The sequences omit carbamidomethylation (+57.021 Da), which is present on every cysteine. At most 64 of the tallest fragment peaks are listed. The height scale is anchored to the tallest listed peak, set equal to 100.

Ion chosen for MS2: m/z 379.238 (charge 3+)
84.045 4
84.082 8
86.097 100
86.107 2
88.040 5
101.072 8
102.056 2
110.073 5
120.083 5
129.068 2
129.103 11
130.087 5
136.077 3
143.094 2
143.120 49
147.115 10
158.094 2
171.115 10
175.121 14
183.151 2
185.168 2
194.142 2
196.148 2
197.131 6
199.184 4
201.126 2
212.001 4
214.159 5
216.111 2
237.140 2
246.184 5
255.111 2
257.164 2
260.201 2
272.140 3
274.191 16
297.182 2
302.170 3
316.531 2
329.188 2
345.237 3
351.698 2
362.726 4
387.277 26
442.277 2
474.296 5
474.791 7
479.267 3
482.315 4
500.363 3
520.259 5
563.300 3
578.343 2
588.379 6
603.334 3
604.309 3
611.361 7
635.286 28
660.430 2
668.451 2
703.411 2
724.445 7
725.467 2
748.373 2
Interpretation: GLQILEHVVK
Confidence: 99%
Close rivals: -
Chemical formula: C52H90N14O14; Matched intensity: 57%; Bonds covered: 6 of 9; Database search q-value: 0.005; Organism: Homo sapiens; Neutral mass: 1134.692 Da; Termini: one end was not made by the enzyme; Residues whose order the peaks leave open: G1-L2, Q3-I4, H7-V8
Fragment assignments:
84.045 → imm(E-H2O)
84.082 → imm(K-NH3)
86.097 → imm(L/I)
101.072 → imm(Q)
102.056 → imm(E)
110.073 → imm(H)
129.103 → y1-H2O
130.087 → y1-NH3
143.120 → a2
147.115 → y1
171.115 → b2
237.140 → int(HV)
246.184 → y2
297.182 → y5-H2O++
362.726 → y6++
474.296 → y8-H2O++
474.791 → y8-NH3++
479.267 → int(LEHV)
482.315 → y4
611.361 → y5
724.445 → y6

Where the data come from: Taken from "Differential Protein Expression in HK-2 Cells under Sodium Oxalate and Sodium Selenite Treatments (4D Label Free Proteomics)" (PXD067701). Organism: Homo sapiens. The protease here was trypsin. Spectra were recorded on Q Exactive using HCD fragmentation.